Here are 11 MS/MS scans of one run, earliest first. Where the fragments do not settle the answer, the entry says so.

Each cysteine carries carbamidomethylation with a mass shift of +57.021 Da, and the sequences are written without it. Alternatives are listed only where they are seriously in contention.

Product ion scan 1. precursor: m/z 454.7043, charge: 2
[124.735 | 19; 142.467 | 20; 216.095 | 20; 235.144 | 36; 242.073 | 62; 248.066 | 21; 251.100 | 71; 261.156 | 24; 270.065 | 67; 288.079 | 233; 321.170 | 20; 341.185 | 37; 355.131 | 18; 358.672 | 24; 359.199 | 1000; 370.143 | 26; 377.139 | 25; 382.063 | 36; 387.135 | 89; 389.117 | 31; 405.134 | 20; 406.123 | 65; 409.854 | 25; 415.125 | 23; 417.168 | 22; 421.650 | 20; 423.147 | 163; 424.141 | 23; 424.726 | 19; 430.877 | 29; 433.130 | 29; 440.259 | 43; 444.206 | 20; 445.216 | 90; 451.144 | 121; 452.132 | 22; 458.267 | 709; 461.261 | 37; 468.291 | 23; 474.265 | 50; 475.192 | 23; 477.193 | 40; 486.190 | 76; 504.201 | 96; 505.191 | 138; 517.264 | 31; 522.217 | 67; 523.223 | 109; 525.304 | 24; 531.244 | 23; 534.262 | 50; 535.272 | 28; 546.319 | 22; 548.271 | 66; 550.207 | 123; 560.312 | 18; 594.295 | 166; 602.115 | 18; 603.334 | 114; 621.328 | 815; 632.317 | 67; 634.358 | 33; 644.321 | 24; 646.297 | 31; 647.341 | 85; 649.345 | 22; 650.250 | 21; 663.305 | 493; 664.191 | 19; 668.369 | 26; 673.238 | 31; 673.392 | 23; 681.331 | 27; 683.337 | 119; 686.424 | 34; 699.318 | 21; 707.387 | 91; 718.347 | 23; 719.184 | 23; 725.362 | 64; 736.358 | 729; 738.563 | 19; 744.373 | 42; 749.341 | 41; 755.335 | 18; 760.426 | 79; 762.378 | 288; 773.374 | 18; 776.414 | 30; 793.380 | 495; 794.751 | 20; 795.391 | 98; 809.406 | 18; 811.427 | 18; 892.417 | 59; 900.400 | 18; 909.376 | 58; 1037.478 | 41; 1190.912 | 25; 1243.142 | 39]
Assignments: none made
Leading candidate: no reliable match
Observed mass: 907.394 Da

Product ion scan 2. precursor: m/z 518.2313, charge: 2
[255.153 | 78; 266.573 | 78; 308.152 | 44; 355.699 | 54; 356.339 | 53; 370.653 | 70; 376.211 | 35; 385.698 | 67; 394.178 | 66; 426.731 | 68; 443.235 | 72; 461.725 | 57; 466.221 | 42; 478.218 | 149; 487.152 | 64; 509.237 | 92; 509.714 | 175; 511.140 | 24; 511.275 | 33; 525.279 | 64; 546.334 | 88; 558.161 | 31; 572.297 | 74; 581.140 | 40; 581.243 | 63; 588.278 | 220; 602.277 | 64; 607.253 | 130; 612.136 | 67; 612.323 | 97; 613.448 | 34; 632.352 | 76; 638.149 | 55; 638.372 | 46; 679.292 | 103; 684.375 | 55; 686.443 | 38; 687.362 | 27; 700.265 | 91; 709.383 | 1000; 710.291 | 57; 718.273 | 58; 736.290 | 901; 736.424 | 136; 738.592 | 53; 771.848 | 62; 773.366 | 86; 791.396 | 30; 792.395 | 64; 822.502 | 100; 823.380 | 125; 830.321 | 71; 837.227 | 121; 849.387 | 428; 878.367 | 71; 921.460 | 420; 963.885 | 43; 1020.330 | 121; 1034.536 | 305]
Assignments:
478.218	y4
607.253	y5
736.290	y6
849.387	y7
509.237	parent-H2O²⁺
509.714	parent-NH3²⁺
Leading candidate: WLEEESDK
Conf.: moderate
Observed mass: 1034.448 Da

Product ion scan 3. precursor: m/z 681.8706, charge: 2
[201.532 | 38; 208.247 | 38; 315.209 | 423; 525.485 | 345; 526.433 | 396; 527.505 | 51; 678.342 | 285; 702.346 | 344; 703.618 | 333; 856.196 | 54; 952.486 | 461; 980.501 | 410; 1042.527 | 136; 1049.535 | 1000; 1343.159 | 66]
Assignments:
702.346	y6
952.486	y8
1049.535	y9
Leading candidate: TIVPIHNAVNER
Conf.: moderate
Observed mass: 1361.727 Da

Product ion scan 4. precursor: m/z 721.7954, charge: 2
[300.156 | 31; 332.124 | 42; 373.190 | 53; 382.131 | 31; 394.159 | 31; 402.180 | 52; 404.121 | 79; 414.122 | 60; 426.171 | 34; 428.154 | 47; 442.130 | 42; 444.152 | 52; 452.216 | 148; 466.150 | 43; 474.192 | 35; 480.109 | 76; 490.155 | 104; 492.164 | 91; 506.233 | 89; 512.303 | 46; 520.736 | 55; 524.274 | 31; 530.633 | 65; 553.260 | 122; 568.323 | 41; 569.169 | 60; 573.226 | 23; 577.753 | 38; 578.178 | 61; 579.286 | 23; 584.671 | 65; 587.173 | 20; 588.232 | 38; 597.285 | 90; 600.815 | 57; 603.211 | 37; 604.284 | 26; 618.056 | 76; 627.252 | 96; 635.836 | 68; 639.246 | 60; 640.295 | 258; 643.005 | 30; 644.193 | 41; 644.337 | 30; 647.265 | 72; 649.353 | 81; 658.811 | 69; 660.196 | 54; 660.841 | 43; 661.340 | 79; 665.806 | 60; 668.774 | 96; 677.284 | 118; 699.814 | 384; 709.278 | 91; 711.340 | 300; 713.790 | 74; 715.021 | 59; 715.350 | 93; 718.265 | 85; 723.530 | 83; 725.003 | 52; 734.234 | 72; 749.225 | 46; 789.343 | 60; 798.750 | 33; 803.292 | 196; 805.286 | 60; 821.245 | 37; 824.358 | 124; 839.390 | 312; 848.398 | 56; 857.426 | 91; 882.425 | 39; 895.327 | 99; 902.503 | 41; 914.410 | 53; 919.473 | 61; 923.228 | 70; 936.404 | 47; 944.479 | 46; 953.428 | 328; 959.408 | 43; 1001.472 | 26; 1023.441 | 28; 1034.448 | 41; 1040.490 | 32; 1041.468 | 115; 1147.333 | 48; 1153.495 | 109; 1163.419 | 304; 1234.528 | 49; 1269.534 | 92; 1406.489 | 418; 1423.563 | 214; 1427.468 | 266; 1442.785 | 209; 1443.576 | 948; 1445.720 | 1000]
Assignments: none made
Leading candidate: none found
Observed mass: 1441.576 Da

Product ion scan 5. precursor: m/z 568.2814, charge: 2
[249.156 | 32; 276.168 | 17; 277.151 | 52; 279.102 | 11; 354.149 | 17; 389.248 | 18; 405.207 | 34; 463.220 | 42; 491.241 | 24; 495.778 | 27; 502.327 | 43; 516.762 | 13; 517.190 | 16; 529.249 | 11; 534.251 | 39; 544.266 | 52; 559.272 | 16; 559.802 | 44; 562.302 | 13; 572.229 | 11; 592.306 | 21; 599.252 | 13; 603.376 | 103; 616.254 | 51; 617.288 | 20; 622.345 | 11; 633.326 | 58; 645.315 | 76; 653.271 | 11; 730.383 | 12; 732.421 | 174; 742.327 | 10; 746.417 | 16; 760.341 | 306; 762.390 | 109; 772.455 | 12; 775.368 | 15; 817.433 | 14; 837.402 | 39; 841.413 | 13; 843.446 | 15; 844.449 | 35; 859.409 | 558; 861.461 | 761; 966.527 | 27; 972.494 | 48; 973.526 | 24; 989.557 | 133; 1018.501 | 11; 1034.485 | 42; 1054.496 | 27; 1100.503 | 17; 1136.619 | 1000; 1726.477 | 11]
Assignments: none made
Leading candidate: unassigned
Observed mass: 1134.548 Da

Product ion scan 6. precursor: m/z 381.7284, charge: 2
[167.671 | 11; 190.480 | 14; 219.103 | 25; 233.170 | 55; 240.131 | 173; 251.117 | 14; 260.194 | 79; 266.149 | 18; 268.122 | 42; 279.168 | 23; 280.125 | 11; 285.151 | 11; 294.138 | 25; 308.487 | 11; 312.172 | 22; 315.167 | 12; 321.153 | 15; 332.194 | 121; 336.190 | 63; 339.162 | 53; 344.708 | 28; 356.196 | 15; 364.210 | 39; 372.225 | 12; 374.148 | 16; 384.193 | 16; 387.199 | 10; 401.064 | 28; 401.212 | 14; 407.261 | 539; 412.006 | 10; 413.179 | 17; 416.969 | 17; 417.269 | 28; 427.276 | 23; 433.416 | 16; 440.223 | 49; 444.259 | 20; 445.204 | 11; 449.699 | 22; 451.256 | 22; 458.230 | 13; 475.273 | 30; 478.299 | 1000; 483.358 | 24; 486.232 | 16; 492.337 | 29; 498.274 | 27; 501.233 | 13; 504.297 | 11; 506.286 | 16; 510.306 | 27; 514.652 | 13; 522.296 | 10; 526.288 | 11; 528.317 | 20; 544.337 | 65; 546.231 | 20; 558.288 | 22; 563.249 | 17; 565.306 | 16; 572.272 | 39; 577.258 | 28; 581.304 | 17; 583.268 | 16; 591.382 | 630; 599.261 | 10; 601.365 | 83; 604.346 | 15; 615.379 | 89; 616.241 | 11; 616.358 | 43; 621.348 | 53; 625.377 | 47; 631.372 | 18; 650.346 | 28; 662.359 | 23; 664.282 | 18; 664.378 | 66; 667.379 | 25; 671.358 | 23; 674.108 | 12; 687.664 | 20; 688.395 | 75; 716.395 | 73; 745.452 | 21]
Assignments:
260.194	y2
407.261	y3
478.299	y4
591.382	y5
285.151	b3
688.395	y6-NH3
339.162	b4-NH3
486.232	b5-NH3
332.194	internal-IAF
Leading candidate: GNIAFIK
Conf.: low
Observed mass: 761.442 Da

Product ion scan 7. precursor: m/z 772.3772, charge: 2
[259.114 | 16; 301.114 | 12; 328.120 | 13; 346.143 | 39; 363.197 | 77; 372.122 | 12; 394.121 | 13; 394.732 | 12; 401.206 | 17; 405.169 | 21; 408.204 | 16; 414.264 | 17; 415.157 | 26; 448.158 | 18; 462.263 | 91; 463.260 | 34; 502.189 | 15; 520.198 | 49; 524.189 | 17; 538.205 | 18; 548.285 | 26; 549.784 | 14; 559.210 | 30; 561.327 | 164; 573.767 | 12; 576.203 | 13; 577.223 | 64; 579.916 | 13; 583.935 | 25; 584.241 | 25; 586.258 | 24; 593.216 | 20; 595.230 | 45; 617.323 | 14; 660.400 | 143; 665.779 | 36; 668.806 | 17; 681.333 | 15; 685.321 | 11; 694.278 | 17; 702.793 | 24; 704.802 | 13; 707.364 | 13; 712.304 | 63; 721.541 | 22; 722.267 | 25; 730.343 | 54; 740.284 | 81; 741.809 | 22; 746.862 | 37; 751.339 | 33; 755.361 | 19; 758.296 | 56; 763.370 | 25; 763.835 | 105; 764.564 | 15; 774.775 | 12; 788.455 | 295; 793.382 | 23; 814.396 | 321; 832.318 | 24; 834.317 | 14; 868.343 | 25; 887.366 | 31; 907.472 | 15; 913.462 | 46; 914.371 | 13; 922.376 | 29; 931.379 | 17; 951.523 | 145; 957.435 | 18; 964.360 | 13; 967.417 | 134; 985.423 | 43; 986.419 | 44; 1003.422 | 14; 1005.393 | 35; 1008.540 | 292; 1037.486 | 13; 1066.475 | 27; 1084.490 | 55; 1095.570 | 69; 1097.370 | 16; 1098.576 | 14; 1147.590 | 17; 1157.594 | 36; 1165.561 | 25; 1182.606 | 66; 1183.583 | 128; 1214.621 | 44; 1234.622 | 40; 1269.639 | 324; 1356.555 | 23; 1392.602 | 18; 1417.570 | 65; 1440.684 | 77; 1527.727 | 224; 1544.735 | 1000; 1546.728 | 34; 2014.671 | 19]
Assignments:
814.396	y8
913.462	y9
730.343	b8
763.370	parent-H2O²⁺
Leading candidate: GGTNGPFVPVADEAGR
Conf.: moderate
Observed mass: 1542.740 Da
Another precursor seems to contribute: EFSSSGYQVVVTSR, charge 2, m/z 773.37; its peaks: y3 363.197, y4 462.263, b5 538.205, y5 561.327, b6 595.230, y6 660.400, y7 788.455, y9 1008.540, y10 1095.570

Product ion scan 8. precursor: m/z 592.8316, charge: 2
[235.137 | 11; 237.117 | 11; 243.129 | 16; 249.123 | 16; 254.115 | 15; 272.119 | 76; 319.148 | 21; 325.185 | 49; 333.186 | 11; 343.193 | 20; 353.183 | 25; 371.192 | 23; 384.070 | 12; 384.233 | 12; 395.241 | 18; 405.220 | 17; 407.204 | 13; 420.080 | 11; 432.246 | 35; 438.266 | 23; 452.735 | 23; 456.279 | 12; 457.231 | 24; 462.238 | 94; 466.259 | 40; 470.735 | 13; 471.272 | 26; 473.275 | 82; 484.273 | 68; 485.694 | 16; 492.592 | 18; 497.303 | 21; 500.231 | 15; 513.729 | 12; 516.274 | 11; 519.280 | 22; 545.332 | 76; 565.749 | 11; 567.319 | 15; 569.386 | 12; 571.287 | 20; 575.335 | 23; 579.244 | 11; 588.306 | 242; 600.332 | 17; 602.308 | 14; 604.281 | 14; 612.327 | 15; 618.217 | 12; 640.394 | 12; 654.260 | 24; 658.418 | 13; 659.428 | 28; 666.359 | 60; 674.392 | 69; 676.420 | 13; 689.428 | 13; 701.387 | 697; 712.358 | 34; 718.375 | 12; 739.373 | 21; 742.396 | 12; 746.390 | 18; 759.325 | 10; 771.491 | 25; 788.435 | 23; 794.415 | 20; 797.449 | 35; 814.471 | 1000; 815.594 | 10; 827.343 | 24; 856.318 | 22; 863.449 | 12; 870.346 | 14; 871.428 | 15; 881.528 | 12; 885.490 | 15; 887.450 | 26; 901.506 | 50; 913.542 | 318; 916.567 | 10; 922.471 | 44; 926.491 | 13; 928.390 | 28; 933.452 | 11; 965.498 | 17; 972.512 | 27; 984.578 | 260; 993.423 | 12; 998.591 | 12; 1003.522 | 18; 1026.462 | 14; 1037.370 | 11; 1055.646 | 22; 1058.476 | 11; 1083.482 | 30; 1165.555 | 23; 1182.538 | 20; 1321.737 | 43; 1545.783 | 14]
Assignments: none made
Leading candidate: unknown
Observed mass: 1183.649 Da

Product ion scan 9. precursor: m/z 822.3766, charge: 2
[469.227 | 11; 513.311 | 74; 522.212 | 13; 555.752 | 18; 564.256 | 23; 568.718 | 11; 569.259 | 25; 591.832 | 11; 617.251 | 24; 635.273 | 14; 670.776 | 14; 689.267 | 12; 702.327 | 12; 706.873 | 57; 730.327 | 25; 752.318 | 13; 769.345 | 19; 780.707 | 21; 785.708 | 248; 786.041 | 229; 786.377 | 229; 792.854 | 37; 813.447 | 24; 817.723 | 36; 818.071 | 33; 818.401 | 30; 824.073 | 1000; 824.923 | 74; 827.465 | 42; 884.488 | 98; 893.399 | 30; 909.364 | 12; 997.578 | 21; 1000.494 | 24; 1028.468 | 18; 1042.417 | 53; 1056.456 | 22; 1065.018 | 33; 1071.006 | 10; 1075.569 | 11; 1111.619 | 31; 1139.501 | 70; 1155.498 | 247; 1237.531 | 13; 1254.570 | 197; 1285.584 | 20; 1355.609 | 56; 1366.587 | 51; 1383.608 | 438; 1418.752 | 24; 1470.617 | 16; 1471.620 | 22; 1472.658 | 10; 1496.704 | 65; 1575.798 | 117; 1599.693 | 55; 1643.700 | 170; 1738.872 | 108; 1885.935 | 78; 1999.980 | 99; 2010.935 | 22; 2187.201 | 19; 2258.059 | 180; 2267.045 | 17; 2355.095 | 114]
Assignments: none made
Leading candidate: no confident match
Observed mass: 1642.739 Da

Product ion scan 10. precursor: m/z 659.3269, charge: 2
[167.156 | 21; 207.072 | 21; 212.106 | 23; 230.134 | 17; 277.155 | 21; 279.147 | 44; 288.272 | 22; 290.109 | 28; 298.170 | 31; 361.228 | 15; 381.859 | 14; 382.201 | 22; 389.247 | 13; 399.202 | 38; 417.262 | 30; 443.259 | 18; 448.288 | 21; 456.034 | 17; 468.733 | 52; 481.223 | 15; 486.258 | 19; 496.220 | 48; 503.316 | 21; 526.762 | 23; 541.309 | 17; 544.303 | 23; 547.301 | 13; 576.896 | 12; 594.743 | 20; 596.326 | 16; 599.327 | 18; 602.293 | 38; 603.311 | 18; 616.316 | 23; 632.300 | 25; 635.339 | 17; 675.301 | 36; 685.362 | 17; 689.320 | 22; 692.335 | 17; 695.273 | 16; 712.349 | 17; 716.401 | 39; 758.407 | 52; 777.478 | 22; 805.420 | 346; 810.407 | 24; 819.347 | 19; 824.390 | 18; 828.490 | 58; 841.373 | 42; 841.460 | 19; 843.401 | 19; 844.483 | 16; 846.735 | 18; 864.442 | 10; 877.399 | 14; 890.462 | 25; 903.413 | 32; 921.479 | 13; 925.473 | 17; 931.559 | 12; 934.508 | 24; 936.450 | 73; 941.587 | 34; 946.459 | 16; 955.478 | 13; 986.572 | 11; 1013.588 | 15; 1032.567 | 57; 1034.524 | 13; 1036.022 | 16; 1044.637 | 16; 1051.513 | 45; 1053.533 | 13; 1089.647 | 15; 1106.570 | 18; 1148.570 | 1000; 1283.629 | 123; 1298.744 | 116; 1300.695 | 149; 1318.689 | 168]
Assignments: none made
Leading candidate: no confident match
Observed mass: 1316.639 Da

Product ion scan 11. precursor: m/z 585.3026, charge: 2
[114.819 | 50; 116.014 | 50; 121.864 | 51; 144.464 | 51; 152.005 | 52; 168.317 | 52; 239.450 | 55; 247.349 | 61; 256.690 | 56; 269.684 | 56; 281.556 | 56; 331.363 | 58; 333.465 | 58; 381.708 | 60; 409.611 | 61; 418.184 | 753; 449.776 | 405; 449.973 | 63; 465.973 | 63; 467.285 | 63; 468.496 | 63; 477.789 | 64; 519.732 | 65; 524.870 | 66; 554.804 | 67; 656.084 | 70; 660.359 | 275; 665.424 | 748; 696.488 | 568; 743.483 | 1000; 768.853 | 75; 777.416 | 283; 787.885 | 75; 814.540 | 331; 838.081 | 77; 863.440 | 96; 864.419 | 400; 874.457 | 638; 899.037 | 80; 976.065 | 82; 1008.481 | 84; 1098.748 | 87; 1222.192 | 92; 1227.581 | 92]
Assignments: none made
Leading candidate: unidentified
Observed mass: 1168.591 Da

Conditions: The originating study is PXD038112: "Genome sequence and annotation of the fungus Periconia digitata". Sample organism: Periconia digitata. Sample conditions: strain: Y3 (CNCM I-4278); material: mycelium. The protein sample was treated with trypsin for digestion. Tandem mass spectra were obtained on timsTOF Pro.